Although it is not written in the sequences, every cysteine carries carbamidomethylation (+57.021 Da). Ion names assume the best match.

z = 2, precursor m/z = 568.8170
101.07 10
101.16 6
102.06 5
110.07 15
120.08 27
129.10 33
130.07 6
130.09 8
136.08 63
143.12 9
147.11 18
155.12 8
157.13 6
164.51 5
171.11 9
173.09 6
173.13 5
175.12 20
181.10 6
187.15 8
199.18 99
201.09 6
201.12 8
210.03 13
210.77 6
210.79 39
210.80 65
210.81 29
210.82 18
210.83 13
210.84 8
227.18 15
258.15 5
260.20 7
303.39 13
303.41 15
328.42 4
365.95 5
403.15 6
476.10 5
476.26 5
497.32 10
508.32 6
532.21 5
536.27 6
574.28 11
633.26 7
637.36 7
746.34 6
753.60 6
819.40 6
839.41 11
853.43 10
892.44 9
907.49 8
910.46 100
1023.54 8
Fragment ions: 102.06 immonium E, 120.08 immonium F, 129.10 y(1)-18, 130.09 y(1)-17, 147.11 y(1), 199.18 a(2), 227.18 b(2), 258.15 internal IGS, 260.20 y(2), 403.15 internal GSEE, 508.32 y(4), 637.36 y(5), 853.43 y(7), 892.44 y(8)-18, 910.46 y(8), 1023.54 y(9)
Candidate sequences: {"LIGSEEFTLK": "very strong, 99%"}
Modified residues: none
Formula: C52H85N11O17
Precursor error: +6.1 ppm
Explained intensity: 42%
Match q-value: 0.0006
From protein: valine--tRNA ligase (ValRS-m, Q9VSR7)
Location: 507-516
Taxon: Drosophila melanogaster

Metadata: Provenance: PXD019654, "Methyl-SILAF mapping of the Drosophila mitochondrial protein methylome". Organism(s): Drosophila melanogaster. The proteins had been digested by trypsin. Fragmentation by HCD.